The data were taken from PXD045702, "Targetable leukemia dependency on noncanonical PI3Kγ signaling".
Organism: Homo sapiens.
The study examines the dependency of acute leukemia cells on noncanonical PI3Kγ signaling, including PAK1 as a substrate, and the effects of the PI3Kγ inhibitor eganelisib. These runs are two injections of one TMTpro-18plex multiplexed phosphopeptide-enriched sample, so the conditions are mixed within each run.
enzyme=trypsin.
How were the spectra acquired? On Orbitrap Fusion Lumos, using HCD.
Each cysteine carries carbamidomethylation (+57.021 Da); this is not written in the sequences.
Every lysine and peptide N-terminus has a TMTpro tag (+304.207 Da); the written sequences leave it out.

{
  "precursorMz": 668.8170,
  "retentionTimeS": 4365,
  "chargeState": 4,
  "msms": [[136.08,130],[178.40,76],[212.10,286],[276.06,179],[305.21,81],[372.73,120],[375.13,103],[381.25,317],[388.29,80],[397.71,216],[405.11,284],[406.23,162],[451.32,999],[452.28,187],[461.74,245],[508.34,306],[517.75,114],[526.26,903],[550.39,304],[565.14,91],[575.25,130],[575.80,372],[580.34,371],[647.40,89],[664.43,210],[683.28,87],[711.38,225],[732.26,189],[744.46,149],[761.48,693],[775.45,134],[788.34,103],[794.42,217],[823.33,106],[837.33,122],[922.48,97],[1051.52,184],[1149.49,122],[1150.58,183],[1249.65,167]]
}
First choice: FQMT[Phospho]QEVVCDECPNVK (0.99)
Modifications: phosphorylation on T4; Calculated monoisotopic mass: 2671.2342 Da; Intensity explained: 62%; Backbone bonds with an ion: 8 of 15; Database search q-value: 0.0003; Precursor neutral mass: 2671.239 Da
Identified fragments: internal PN (212.10), internal CD (276.06), whole tag (305.21), y4-NH3++ (372.73), internal VCD (375.13), y4++ (381.25), internal CDE (405.11), y1 (451.32), b1 (452.28), y2 (550.39), internal CDEC (565.14), b2 (580.34), y3-NH3 (647.40), y3 (664.43), b3 (711.38), y4-NH3 (744.46), y4 (761.48), b4-H3PO4 (794.42), b5-H3PO4 (922.48), b6-H3PO4 (1051.52), b6 (1149.49), b7-H3PO4 (1150.58), b8-H3PO4 (1249.65)